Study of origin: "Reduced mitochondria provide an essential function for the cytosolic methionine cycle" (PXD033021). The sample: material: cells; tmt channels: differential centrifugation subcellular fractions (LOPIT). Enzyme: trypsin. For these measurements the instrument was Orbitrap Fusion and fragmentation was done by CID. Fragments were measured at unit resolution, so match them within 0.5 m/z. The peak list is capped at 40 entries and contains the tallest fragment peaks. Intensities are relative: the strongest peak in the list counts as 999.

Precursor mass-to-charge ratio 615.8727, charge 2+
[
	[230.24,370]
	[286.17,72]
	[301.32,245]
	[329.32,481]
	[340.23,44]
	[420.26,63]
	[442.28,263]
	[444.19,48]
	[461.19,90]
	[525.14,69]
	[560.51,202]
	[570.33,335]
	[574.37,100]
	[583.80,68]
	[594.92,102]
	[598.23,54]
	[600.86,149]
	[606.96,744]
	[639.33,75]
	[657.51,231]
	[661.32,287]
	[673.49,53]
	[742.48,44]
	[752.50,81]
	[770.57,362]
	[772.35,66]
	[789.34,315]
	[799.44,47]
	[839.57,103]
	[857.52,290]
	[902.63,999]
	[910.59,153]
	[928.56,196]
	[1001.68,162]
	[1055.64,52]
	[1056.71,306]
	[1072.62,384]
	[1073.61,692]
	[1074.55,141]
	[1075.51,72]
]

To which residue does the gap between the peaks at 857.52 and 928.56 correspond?
A residue mass of 71.04, that of alanine (A), matches the observed gap of 71.04.

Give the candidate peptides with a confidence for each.
1. (tmt)-VLQSLSAQR, very strong, 99%

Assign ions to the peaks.
y8	902.63
parent-H2O 2+	606.96
b1	329.32
b5	770.57
b3	570.33
y7	789.34
b8	1056.71
b6	857.52
y6	661.32
b2	442.28
a1	301.32
b4	657.51
b7	928.56
b7-H2O	910.59
b6-H2O	839.57
y5	574.37
y4	461.19
b5-H2O	752.50
b4-H2O	639.33
y2-NH3	286.17
y7-NH3	772.35
y4-NH3	444.19
a5	742.48

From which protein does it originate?
Membrane carrier 3 (B0F462), residues 190 to 198; the same sequence is also encoded elsewhere (other genes: 1).

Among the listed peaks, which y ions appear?
y4, y5, y6, y7 and y8.

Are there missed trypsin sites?
Count: 0.